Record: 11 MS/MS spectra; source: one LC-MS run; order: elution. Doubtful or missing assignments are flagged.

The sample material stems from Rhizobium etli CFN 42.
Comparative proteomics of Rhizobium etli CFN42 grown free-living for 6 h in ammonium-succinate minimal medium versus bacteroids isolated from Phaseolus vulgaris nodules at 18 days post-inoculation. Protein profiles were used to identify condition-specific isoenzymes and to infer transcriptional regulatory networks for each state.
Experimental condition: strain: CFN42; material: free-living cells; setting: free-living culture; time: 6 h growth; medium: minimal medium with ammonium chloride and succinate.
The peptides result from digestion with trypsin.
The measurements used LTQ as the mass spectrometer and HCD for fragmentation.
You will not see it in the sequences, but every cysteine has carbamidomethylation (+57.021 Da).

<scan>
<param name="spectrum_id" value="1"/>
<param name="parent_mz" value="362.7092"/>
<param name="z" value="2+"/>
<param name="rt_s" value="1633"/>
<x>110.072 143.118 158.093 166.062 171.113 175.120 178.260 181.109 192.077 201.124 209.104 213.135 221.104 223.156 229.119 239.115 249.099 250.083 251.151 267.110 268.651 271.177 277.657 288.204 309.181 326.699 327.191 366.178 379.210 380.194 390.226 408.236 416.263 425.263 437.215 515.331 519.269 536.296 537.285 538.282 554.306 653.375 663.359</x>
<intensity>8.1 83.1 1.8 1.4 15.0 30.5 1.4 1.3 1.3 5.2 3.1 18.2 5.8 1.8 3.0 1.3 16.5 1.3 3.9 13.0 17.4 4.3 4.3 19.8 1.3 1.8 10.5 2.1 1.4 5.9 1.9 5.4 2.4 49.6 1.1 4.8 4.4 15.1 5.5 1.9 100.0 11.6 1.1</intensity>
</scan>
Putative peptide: no confident match

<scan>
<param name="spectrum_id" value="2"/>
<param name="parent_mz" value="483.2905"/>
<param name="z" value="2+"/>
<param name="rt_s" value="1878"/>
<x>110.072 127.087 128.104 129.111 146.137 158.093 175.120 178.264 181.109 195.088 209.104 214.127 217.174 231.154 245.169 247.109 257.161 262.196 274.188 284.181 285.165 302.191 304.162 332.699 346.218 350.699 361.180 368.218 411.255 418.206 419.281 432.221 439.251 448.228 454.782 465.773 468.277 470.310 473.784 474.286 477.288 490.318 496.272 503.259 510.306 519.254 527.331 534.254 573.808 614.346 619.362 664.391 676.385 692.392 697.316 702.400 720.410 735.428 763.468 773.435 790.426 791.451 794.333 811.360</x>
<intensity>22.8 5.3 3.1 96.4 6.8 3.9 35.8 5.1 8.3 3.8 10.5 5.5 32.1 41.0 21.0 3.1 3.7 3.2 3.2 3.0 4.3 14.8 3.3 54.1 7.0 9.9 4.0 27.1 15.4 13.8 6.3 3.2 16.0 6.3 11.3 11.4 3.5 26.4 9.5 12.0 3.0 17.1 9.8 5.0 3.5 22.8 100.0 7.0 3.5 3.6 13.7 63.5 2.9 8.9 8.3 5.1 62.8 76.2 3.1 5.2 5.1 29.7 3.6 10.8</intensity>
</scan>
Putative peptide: no peptide assigned

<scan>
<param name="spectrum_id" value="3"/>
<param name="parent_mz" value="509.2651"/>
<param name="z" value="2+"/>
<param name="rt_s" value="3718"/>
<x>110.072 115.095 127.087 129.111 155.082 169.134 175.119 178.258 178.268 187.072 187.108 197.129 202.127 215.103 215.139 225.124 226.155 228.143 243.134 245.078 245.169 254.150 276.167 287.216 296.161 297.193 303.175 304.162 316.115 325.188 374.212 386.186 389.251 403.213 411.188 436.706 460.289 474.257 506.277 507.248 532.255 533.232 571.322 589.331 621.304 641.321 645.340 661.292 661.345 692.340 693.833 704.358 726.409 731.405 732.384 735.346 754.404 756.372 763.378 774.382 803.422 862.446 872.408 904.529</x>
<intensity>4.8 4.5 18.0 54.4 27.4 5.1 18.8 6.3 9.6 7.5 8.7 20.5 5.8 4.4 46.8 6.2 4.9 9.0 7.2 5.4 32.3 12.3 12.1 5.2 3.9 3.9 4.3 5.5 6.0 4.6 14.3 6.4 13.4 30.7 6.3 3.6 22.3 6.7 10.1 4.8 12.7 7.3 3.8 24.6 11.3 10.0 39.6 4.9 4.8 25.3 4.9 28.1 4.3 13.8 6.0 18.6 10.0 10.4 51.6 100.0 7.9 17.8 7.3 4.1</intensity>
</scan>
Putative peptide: EIADEALTR [secure]
Peak labels: 175.119 y1+; 215.139 a2+; 225.124 b2-H2O+; 243.134 b2+; 276.167 y2+; 296.161 b3-H2O+; 316.115 internal ADE; 389.251 y3+; 411.188 b4-H2O+; 460.289 y4+; 571.322 y5-H2O+; 589.331 y5+; 704.358 y6+

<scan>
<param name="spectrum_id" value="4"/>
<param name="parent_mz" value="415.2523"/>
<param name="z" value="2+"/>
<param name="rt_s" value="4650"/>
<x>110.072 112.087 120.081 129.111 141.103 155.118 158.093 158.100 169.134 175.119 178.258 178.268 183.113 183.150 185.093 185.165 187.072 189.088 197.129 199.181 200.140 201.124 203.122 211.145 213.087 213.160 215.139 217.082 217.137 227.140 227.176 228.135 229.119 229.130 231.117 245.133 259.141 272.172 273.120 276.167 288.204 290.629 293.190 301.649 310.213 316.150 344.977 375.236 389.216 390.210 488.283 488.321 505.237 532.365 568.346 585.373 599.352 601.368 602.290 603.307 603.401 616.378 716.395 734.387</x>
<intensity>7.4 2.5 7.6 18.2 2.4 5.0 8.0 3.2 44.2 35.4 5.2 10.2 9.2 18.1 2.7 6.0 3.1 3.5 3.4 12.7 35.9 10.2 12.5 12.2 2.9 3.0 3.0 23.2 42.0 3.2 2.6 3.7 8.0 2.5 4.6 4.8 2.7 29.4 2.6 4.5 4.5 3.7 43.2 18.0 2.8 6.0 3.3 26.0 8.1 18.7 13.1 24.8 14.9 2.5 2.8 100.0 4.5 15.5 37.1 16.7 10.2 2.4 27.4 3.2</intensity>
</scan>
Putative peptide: IMPLVTR [probable]
Peak labels: 112.087 imm. R-NH3; 158.093 y1-NH3+; 175.119 y1+; 217.137 a2+; 245.133 b2+; 259.141 y2-NH3+; 276.167 y2+; 293.190 y5++; 310.213 internal PLV; 375.236 y3+; 488.321 y4+; 568.346 y5-NH3+; 585.373 y5+

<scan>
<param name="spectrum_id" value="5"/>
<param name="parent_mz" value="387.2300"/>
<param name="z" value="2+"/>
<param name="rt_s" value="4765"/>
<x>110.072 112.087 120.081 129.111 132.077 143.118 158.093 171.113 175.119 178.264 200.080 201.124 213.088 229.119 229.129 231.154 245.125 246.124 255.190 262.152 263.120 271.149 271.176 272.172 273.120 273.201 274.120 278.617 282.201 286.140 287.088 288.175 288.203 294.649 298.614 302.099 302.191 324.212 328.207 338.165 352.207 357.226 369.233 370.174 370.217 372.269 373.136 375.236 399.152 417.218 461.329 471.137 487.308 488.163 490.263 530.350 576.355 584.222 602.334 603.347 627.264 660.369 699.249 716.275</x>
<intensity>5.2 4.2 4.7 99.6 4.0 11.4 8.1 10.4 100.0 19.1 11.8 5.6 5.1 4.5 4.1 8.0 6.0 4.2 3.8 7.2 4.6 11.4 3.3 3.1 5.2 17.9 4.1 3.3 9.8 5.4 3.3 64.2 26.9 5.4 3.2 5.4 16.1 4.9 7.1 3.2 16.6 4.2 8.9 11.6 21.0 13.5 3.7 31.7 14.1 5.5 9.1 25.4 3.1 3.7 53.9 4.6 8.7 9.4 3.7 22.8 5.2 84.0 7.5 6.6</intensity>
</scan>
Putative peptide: LGIDISR [secure]
Peak labels: 112.087 imm. R-NH3; 143.118 a2+; 158.093 y1-NH3+; 171.113 b2+; 175.119 y1+; 245.125 y2-NH3+; 262.152 y2+; 286.140 internal GID; 357.226 y3-H2O+; 375.236 y3+; 490.263 y4+; 603.347 y5+; 660.369 y6+

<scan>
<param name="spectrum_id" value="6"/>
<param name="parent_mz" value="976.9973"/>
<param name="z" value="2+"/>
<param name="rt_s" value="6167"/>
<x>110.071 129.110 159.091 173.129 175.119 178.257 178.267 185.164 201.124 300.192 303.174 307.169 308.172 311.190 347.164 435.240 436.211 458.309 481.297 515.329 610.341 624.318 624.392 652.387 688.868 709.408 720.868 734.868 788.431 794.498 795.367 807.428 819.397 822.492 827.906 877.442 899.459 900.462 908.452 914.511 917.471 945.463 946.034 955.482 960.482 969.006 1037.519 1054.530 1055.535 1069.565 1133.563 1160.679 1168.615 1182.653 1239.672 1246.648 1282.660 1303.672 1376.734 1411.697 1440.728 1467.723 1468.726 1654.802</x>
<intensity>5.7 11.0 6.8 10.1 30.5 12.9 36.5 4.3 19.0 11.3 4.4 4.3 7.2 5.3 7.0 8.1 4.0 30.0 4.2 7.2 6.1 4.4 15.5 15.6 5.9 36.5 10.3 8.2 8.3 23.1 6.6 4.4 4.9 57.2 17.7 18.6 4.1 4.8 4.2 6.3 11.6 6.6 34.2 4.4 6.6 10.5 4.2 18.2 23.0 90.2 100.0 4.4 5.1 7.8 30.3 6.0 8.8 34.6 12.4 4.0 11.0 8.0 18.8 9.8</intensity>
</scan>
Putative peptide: no peptide assigned

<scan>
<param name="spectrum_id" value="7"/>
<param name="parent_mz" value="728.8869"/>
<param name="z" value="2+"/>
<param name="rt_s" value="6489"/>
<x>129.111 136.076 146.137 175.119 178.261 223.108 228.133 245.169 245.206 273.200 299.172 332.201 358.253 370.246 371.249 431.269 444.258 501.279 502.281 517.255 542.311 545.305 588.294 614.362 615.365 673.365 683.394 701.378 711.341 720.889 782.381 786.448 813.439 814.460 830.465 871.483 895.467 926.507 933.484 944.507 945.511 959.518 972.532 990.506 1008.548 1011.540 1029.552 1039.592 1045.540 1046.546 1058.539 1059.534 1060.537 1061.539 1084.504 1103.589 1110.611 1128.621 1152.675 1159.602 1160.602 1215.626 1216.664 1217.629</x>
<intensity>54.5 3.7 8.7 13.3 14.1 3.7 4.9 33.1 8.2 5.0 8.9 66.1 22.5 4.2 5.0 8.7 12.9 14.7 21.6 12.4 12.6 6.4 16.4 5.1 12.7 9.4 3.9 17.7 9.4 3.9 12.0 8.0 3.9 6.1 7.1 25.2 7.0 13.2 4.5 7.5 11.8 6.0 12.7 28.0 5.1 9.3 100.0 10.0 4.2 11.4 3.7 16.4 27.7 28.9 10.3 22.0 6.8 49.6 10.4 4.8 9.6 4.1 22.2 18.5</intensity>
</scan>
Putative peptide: not identified

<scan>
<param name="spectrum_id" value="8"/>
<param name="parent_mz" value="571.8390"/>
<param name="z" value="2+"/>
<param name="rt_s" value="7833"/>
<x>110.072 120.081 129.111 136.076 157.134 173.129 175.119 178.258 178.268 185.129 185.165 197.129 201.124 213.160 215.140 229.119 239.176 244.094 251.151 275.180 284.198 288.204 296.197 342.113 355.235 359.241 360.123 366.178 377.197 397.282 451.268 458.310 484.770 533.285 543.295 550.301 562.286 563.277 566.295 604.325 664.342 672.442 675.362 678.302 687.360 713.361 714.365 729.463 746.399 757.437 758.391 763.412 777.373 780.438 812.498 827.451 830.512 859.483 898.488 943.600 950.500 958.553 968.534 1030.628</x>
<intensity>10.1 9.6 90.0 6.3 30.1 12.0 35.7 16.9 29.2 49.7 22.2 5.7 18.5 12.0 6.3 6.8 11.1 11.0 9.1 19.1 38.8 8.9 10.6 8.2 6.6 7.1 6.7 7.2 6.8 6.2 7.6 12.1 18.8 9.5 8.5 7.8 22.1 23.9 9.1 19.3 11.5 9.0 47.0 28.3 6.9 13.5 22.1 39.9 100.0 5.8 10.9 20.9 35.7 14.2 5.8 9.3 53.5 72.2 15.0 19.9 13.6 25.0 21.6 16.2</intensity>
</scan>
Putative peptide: ALVIAAANMLR [secure]
Peak labels: 157.134 a2+; 175.119 y1+; 185.129 b2+; 284.198 b3+; 288.204 y2+; 355.235 internal VIAA; 397.282 b4+; 533.285 y4+; 604.325 y5+; 675.362 y6+; 746.399 y7+; 859.483 y8+; 958.553 y9+
Probable second peptide in the scan: LSLTGTIIVAR, charge 2, m/z 572.36; its peaks: 201.124 b2+; 458.310 y4+; 672.442 y6+; 729.463 y7+; 830.512 y8+; 943.600 y9+; 1030.628 y10+

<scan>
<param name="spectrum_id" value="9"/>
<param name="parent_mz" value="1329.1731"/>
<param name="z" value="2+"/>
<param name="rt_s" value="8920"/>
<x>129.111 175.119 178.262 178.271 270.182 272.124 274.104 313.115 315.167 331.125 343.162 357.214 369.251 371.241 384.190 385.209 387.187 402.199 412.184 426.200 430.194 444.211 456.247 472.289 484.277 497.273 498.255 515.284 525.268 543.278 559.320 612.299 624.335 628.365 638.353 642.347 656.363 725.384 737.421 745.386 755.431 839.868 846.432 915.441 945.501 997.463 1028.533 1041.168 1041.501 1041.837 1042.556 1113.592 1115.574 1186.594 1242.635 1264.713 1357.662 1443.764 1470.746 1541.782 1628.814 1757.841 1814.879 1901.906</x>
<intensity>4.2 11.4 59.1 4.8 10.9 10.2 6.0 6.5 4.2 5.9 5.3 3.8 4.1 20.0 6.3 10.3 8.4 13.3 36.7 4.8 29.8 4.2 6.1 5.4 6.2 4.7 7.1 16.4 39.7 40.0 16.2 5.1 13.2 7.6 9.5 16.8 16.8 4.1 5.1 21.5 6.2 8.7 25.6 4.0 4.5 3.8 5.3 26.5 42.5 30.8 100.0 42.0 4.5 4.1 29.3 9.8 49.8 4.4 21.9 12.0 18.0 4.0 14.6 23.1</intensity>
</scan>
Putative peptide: no confident match
Some peaks fit a peptide that may have been co-isolated: ISADGVIVSGESAIDEAPVTGESTPVR, charge 2, m/z 1328.67; its peaks: 175.119 y1+; 371.241 y3+; 387.187 b4+; 444.211 b5+; 472.289 y4+; 543.278 b6+; 559.320 y5+; 656.363 b7+; 745.386 y7+; 755.431 b8+; 846.432 y8+; 945.501 y9+; 1042.556 y10+; 1113.592 y11+; 1186.594 b13+; 1242.635 y12+; 1357.662 y13+; 1470.746 y14+; 1541.782 y15+; 1628.814 y16+; 1814.879 y18+; 1901.906 y19+

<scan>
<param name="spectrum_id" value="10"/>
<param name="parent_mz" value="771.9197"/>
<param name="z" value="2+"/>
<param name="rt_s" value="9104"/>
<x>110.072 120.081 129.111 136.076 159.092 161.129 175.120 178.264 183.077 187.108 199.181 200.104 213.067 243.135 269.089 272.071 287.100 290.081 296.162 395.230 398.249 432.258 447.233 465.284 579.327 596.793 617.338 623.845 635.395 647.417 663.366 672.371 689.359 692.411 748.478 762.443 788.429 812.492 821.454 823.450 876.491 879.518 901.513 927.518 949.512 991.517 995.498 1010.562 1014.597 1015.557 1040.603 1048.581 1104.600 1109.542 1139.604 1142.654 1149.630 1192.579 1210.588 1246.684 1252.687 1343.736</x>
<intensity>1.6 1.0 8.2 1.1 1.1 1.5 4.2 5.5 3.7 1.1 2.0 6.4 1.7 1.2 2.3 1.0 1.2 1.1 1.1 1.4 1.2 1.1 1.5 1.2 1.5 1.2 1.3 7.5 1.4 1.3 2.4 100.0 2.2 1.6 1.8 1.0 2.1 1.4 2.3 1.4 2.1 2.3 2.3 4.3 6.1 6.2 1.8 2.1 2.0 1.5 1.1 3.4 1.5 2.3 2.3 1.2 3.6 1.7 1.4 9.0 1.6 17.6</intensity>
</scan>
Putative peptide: AQPPTVQELFSAVR [secure]
Peak labels: 120.081 imm. F; 175.120 y1+; 183.077 b2-NH3+; 200.104 b2+; 243.135 internal EL; 296.162 internal PPT; 395.230 internal PPTV; 432.258 y4+; 579.327 y5+; 623.845 y11++; 663.366 y12-H2O++; 672.371 y12++; 692.411 y6+; 821.454 y7+; 949.512 y8+; 1048.581 y9+; 1149.630 y10+; 1246.684 y11+; 1343.736 y12+

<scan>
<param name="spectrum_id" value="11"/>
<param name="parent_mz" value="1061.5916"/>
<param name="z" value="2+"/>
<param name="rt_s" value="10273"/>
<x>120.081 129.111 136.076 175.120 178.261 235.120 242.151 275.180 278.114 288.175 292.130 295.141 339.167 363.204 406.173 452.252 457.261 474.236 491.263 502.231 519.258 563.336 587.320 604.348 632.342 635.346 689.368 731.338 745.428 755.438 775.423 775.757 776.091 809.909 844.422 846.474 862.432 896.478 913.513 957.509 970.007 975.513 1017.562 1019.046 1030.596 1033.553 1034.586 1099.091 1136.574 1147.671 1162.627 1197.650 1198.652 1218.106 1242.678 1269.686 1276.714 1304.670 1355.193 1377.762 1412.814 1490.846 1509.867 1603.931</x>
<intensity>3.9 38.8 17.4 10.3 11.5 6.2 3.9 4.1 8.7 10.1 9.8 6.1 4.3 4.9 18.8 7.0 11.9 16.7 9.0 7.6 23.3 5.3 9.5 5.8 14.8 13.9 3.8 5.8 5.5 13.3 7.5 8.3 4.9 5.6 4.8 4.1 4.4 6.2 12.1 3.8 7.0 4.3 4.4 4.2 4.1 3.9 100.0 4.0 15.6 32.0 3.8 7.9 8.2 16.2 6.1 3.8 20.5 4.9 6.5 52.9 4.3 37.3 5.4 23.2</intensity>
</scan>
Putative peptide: LLSDPSPPTAILASDSLVGLR [uncertain]
Peak labels: 175.120 y1+; 563.336 y11-H2O++; 755.438 y15++; 846.474 y8+; 896.478 y18-NH3++; 1030.596 y10+; 1276.714 b13+; 1412.814 y14+; 1509.867 y15+